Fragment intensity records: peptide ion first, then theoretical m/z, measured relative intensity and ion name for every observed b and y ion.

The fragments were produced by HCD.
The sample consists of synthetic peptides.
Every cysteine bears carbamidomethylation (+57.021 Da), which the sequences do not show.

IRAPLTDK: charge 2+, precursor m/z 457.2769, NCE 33
147.113 100 y1
219.645 6 b4^2
262.140 52 y2
270.192 20 b2
326.711 7 b6^2
341.230 37 b3
363.187 23 y3
400.735 3 y7^2
438.282 9 b4
476.271 2 y4
551.366 69 b5
573.324 8 y5
644.361 14 y6
652.414 37 b6
767.441 97 b7
800.462 4 y7

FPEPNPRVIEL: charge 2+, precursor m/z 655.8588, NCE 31
132.102 4 y1
245.128 21 b2
261.145 2 y2
374.171 19 b3
419.714 1 b7^2
469.277 18 y8^2
525.790 3 b9^2
582.325 18 y10^2
585.267 1 b5
590.311 7 b10^2
726.451 17 y6
840.494 6 y7
937.547 100 y8
1050.573 3 b9
1066.589 22 y9
1163.642 6 y10
1179.616 1 b10

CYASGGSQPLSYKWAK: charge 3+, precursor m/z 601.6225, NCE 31
147.113 14 y1
218.150 10 y2
324.101 30 b2
391.713 1 y6^2
395.138 32 b3
404.229 17 y3
482.170 3 b4
496.782 22 y8^2
532.324 10 y4
596.213 7 b6
604.327 2 y10^2
632.838 6 y11^2
661.349 15 y12^2
695.388 11 y5
704.865 28 y13^2
740.383 29 y14^2
782.420 36 y6
811.304 6 b8
821.915 2 y15^2
895.504 14 y7
992.556 100 y8

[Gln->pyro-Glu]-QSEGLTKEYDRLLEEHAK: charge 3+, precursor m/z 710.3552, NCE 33
147.113 51 y1
199.071 19 b2
218.150 65 y2
328.114 21 b3
355.209 32 y3
385.135 83 b4
484.251 17 y4
498.219 10 b5
498.285 20 y8^2
555.799 5 y9^2
599.267 28 b6
613.294 9 y5
637.330 24 y10^2
645.802 11 b11^2
701.852 65 y11^2
702.344 40 b12^2
726.378 5 y6
758.886 5 b13^2
765.899 61 y12^2
816.423 100 y13^2
823.407 21 b14^2
839.462 7 y7
856.405 11 b8
872.965 13 y14^2
887.928 58 b15^2
901.476 23 y15^2
956.458 23 b16^2
991.976 10 b17^2
995.563 6 y8
1774.849 8 b15

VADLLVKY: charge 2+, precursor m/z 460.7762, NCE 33
171.113 46 b2
182.081 18 y1
286.140 39 b3
310.176 100 y2
399.224 14 b4
409.245 29 y3
512.308 19 b5
522.329 15 y4
635.413 13 y5
750.440 29 y6
821.477 32 y7

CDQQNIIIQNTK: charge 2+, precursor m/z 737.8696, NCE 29
147.113 12 y1
248.160 15 y2
276.065 32 b2
362.203 38 y3
404.123 43 b3
490.262 58 y4
532.182 22 b4
603.346 90 y5
646.225 19 b5
716.430 100 y6
759.309 23 b6
829.514 34 y7
872.393 10 b7
943.557 56 y8
985.477 2 b8
1071.616 28 y9
1199.674 9 y10
1314.701 3 y11

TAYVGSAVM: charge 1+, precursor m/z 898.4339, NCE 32
150.058 4 y1
173.092 18 b2
249.127 21 y2
320.164 10 y3
336.155 100 b3
435.224 16 b4
492.245 8 b5
563.286 6 y6
579.277 7 b6
650.314 20 b7
749.383 5 b8

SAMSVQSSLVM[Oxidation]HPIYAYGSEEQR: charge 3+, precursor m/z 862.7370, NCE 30
159.076 27 b2
175.119 10 y1
290.117 24 b3
303.178 17 y2
377.149 25 b4
432.220 9 y3
476.217 6 b5
604.276 3 b6
656.812 5 y11^2
705.316 25 y6
725.341 21 y12^2
798.859 18 y13^2
848.393 20 y14^2
868.380 23 y7
904.935 20 y15^2
939.417 31 y8
948.451 44 y16^2
991.967 100 y17^2
1055.997 80 y18^2
1102.480 25 y9
1105.531 44 y19^2
1149.047 55 y20^2
1214.567 6 y21^2
1215.564 19 y10
1312.617 82 y11
1449.676 18 y12

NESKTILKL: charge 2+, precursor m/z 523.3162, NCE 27
132.102 11 y1
244.093 68 b2
260.197 79 y2
331.125 10 b3
373.281 20 y3
401.773 22 y7^2
457.769 29 b8^2
459.220 6 b4
466.295 21 y8^2
486.365 9 y4
560.267 12 b5
587.413 30 y5
673.352 32 b6
715.508 17 y6
786.436 86 b7
802.540 100 y7
914.531 6 b8
931.582 8 y8

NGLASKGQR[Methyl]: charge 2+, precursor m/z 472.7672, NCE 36
172.072 67 b2
189.135 17 y1
285.156 43 b3
295.174 15 y5^2
330.693 19 y6^2
374.215 39 y3
387.235 6 y7^2
415.746 16 y8^2
502.310 21 y4
589.342 61 y5
660.379 100 y6
773.463 6 y7